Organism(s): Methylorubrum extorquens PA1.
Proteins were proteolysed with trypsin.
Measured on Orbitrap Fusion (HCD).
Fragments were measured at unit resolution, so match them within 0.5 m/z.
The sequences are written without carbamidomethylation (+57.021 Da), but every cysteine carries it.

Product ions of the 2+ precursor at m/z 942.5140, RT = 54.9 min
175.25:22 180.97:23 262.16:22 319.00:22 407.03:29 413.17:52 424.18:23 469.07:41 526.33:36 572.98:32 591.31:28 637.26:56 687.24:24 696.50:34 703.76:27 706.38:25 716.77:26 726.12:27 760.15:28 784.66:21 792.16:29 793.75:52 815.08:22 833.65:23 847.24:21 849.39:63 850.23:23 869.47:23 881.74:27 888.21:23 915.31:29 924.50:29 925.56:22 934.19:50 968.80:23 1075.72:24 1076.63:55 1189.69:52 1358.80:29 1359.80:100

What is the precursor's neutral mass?
1883.013 Da = 2 × (m/z − 1.00728).

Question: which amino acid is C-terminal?
Arginine, written R.

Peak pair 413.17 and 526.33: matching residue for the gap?
The residue matching the gap of 113.16 is leucine or isoleucine (L/I), residue mass 113.08.

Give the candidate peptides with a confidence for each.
{"AVQNIGLLQLKDEEASR": "99%"}

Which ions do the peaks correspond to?
793.75: y14++
413.17: b4
526.33: b5
696.50: b7
1358.80: y12
591.31: y5
706.38: y6
1075.72: y9
175.25: y1
262.16: y2
784.66: y14-H2O++

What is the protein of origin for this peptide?
Histidine kinase (KEC54_05010, A0AAX3WL86), residues 401 to 417.

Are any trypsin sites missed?
1; cleavage was missed after K11.